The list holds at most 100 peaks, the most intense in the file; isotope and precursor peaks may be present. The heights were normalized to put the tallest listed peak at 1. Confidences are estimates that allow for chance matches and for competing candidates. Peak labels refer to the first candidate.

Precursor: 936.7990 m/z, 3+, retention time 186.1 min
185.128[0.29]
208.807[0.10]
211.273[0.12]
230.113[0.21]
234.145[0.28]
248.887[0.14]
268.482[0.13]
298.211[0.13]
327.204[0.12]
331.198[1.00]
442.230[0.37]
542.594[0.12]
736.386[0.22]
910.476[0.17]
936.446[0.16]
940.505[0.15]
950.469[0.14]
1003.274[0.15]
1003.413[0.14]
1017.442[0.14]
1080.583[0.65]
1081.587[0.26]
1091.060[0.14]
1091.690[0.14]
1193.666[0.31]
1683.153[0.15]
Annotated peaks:
234.145	y2
331.198	y3
736.386	y6
185.128	b2
298.211	b3
910.476	b9
1080.583	b11
1193.666	b12
442.230	y4-H2O
327.204	int. AIAA
1081.587	b11 M+1
Best match: IAIAAAFHDLGIWTDNTFDYLEPSK, fairly confident, 90%
Molecular formula: C131H190N30O39; Theoretical neutral mass: 2807.3806 Da; Explained intensity: 64%; Cleavages seen: 8 of 24; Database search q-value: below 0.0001; Protein: HD domain-containing protein (CT1400, Q8KCL5); Protein positions: 102-126; Stretches of unproven order: I1-A2, A4-D9, L10-G11, W13-D19, Y20-E22, S24-K25

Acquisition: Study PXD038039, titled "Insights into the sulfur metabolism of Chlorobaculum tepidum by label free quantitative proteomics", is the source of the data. Sample from Chlorobaculum tepidum TLS. The sample: material: whole cell lysate; time: 40 hours post incubation. The peptides result from digestion with trypsin. Fragmentation | HCD.